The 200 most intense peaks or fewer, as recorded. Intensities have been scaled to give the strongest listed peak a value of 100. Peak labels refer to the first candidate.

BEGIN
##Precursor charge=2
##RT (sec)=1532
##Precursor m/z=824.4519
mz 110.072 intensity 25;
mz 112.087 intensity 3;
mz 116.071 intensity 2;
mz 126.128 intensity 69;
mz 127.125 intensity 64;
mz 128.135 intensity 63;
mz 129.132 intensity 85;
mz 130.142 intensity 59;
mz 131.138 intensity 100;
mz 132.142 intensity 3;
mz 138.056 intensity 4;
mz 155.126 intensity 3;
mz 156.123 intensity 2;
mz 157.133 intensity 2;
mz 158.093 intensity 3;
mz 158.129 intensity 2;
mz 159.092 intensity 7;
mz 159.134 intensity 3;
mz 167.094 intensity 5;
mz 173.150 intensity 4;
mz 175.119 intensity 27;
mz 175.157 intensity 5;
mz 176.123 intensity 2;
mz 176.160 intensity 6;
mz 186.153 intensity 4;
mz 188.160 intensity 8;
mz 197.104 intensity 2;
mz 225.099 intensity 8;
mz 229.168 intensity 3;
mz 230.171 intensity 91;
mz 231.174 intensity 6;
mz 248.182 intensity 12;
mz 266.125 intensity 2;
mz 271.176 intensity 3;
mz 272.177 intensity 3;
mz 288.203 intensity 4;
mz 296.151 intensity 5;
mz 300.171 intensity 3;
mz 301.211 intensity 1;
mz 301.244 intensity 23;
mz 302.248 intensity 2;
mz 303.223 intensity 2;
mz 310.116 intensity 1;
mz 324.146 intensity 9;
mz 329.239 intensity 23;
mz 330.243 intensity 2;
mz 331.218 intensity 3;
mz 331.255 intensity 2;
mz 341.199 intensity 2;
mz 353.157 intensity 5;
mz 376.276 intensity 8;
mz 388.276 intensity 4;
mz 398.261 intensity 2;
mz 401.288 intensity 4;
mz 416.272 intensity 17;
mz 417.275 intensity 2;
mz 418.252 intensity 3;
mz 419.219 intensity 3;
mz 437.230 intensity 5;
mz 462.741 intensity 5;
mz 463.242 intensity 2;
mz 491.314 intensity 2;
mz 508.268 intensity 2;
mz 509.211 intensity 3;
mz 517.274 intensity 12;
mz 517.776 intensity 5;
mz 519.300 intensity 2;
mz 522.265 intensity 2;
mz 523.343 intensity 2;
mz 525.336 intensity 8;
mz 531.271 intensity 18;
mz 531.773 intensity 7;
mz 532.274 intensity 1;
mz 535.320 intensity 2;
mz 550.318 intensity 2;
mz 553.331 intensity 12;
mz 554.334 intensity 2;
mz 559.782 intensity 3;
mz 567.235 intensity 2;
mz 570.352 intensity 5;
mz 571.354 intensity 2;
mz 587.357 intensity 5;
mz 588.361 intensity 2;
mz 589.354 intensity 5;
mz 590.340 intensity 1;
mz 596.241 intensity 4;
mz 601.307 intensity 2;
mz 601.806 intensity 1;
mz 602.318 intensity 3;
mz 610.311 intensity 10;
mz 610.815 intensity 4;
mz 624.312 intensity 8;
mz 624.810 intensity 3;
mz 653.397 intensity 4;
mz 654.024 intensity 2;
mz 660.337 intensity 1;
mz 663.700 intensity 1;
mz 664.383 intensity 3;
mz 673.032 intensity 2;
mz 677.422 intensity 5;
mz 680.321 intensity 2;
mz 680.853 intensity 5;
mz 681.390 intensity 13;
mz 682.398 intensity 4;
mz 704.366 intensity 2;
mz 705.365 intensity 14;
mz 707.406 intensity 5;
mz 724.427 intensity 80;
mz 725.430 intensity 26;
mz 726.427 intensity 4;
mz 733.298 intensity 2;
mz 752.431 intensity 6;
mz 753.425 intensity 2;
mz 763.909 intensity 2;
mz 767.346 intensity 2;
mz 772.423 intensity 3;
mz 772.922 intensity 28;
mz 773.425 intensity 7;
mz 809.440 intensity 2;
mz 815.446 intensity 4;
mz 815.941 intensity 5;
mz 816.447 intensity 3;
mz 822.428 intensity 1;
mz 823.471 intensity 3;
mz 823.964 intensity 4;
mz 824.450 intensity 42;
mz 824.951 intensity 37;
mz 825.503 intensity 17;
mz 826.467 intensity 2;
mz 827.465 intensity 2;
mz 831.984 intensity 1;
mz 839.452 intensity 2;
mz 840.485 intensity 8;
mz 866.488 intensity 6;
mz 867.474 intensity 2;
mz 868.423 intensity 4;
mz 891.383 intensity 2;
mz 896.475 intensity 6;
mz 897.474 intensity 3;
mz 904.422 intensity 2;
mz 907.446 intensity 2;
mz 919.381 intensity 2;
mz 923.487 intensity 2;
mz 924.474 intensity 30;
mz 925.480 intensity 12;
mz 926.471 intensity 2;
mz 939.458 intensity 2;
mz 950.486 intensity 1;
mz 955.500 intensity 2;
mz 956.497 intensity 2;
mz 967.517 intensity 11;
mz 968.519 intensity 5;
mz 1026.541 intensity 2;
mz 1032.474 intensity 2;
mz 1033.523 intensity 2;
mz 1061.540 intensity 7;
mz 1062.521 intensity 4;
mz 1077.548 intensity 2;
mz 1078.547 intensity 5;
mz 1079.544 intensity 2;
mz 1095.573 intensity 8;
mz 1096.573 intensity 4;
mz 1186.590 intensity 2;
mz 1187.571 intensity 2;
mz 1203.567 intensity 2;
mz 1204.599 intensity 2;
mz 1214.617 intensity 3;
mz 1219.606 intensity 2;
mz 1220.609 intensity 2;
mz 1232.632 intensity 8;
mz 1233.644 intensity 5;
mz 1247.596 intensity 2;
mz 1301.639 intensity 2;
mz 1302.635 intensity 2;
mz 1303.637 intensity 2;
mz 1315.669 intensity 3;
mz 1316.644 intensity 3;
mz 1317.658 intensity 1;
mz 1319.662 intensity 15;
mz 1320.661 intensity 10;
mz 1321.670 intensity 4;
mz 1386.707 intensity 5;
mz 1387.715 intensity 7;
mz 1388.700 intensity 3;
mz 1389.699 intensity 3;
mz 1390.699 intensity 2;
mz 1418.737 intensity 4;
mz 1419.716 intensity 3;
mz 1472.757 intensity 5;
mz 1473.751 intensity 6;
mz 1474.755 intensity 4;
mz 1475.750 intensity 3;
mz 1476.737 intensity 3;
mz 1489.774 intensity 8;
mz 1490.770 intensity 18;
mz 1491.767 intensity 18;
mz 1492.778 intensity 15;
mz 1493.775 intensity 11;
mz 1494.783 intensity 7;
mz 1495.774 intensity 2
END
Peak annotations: 175.119 is y1, 288.203 is y2, 401.288 is y3, 724.427 is y5, 839.452 is y6, 896.475 is y7, 967.517 is y8, 1095.573 is y9, 1232.632 is y10, 1319.662 is y11, 660.337 is y11++, 329.239 is b1, 416.272 is b2, 553.331 is b3, 681.390 is b4, 752.431 is b5, 809.440 is b6, 924.474 is b7, 462.741 is b7++, 1061.540 is b8, 531.271 is b8++, 624.312 is b9++, 680.853 is b10++, 158.093 is y1-NH3, 271.176 is y2-NH3, 707.406 is y5-NH3, 822.428 is y6-NH3, 950.486 is y8-NH3, 1078.547 is y9-NH3, 1214.617 is y10-H2O, 398.261 is b2-H2O, 535.320 is b3-H2O, 907.446 is b7-NH3, 522.265 is b8-H2O++, 301.244 is a1, 388.276 is a2, 525.336 is a3, 653.397 is a4, 815.446 is parent-H2O++, 815.941 is parent-NH3++, 824.450 is parent++, 197.104 is internal-SH-CO, 225.099 is internal-SH, 266.125 is internal-HQ, 272.177 is internal-WL-CO, 296.151 is internal-HW-CO, 300.171 is internal-WL, 310.116 is internal-GDH, 324.146 is internal-HW, 353.157 is internal-SHQ, 437.230 is internal-HWL, 550.318 is internal-HWLI, 110.072 is immonium H, 112.087 is immonium R-NH3, 159.092 is immonium W, 230.171 is intact tag, 126.128 is reporter, 127.125 is reporter, 128.135 is reporter, 129.132 is reporter, 130.142 is reporter, 131.138 is reporter, 132.142 is reporter M+1, 176.123 is y1 M+1, 231.174 is intact tag M+1, 302.248 is a1 M+1, 330.243 is b1 M+1, 417.275 is b2 M+1, 463.242 is b7++ M+1, 531.773 is b8++ M+1, 532.274 is b8++ M+2, 554.334 is b3 M+1, 624.810 is b9++ M+1, 682.398 is b4 M+1, 725.430 is y5 M+1, 726.427 is y5 M+2, 816.447 is parent-NH3++ M+1, 824.951 is parent++ M+1, 897.474 is y7 M+1, 925.480 is b7 M+1, 968.519 is y8 M+1, 1079.544 is y9-NH3 M+1, 1096.573 is y9 M+1, 1233.644 is y10 M+1, 1320.661 is y11 M+1, 1321.670 is y11 M+2
ID: (tmt)-VSHQAGDHWLIR (99%)
Chemical formula: C71[13C]4H115N22[15N]O19; Precursor error: +2.9 ppm; Explained intensity: 72%; Cleavages seen: 11 of 11; Organism: Homo sapiens; Observed mass: 1646.889 Da; Order taken from the database: none

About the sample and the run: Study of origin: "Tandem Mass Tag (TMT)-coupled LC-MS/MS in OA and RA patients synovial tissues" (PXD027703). Sample: Homo sapiens. Recorded for this sample: run type: fraction series; material: synovial tissue; mixed groups: rheumatoid arthritis pools and osteoarthritis pools; extract: high pH reversed-phase peptide fraction. Enzyme used for proteolysis: trypsin. Instrument = Q Exactive; fragmentation = HCD.